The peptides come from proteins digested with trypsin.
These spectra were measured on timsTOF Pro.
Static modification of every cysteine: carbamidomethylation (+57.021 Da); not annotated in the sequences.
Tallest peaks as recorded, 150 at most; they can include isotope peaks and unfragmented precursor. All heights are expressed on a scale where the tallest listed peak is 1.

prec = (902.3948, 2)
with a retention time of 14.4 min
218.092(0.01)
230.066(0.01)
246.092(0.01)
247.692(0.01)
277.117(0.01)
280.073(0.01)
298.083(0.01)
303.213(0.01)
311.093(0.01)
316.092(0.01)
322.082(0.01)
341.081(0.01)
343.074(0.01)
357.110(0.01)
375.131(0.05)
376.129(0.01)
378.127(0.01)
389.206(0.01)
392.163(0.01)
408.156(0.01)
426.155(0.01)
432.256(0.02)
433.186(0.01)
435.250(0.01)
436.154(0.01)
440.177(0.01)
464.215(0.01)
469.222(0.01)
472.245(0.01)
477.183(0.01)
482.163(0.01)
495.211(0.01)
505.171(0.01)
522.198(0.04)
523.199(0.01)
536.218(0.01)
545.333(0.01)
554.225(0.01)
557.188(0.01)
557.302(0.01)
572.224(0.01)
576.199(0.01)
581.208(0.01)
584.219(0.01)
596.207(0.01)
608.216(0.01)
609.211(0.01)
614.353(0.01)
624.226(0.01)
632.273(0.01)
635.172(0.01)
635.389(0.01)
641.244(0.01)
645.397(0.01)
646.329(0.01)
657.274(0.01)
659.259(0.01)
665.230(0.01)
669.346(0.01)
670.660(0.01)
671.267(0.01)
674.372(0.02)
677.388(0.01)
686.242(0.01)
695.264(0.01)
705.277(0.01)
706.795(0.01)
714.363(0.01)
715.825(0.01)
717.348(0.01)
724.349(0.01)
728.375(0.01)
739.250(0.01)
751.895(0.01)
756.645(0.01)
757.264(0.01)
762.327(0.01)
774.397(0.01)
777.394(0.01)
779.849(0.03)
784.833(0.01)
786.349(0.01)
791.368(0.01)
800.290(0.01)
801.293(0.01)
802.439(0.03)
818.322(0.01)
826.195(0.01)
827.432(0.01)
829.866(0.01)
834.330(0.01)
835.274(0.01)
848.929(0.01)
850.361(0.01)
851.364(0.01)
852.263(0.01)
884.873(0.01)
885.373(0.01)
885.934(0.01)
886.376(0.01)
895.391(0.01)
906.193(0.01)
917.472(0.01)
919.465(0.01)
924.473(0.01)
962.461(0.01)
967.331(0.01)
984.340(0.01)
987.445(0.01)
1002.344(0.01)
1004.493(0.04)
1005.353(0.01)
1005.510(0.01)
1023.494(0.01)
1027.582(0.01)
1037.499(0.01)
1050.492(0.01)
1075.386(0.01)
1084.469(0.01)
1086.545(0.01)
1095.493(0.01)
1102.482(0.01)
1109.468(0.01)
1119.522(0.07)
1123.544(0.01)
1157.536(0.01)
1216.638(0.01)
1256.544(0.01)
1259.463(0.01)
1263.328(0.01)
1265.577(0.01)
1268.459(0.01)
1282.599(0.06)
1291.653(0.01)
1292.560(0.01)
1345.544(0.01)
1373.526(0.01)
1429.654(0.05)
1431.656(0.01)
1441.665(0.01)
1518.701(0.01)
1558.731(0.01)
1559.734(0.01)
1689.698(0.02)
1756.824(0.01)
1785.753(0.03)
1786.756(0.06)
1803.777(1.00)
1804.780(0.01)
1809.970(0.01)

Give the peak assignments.
y2 +KR at 303.213; y3 +E at 432.256; y4 +I at 545.333; y5 +E at 674.372; y6 +Q at 802.439; y7 +D at 917.472; y8 +S at 1004.493; y9 +D at 1119.522; y10 +Y at 1282.599; y11 +F at 1429.654; y12^2 +E at 779.849; b2 +NM at 246.092; b3 +E at 375.131; b4 +F at 522.198; b6 +YD at 800.290; b8 +SD at 1002.344; b10 +QE at 1259.463; y9-NH3 at 1102.482; b4-NH3 at 505.171; b8-H2O at 984.340; a2 at 218.092; precursor at 1803.777; internal MEF at 408.156; internal EFY at 440.177; b4 M+1 at 523.199; b6 M+1 at 801.293; precursor M+1 at 1804.780

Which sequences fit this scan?
1. NMEFYDSDQEIEKR	very high

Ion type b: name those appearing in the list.
b2, b3, b4, b6, b8 and b10.

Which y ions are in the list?
y2, y3, y4, y5, y6, y7, y8, y9, y10, y11 and y12.

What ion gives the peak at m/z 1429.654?
m/z 1429.654 = y11; the last 11 residues (FYDSDQEIEKR), charge 1+.

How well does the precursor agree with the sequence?
Compared with the calculated m/z (902.3963), the error amounts to -1.7 ppm.